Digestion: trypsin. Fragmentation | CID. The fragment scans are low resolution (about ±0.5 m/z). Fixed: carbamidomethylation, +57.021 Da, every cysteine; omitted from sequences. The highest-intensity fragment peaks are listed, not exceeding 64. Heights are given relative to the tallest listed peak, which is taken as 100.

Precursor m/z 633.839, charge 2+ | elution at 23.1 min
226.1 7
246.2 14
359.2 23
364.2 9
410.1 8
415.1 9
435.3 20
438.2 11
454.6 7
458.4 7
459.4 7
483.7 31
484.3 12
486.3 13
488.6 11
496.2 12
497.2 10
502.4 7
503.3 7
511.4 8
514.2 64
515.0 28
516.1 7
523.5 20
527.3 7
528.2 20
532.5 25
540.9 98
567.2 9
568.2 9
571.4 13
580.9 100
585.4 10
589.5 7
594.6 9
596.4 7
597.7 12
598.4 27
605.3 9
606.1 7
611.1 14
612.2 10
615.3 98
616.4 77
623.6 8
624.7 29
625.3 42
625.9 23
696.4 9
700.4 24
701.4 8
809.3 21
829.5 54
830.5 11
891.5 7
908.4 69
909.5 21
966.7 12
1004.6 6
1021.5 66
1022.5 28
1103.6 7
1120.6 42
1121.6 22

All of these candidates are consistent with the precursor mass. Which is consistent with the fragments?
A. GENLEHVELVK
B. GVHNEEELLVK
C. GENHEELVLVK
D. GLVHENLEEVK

GENHEELVLVK, choice C. Matching the b and y ions to the spectrum gives 12 for A, 8 for B, 20 for C and 5 for D.

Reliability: 99%
Fragment matches:
- 246.2: y2
- 359.2: y3
- 458.4: y4
- 571.4: y5
- 700.4: y6
- 829.5: y7
- 415.1: y7 2+
- 483.7: y8 2+
- 540.9: y9 2+
- 605.3: y10 2+
- 438.2: b4
- 567.2: b5
- 696.4: b6
- 809.3: b7
- 908.4: b8
- 1021.5: b9
- 511.4: b9 2+
- 1120.6: b10
- 596.4: y10-H2O 2+
- 891.5: b8-NH3
- 1004.6: b9-NH3
- 1103.6: b10-NH3
- 410.1: a4
- 625.3: p-H2O 2+
- 701.4: y6 isotope
- 830.5: y7 isotope
- 909.5: b8 isotope
- 1022.5: b9 isotope
- 1121.6: b10 isotope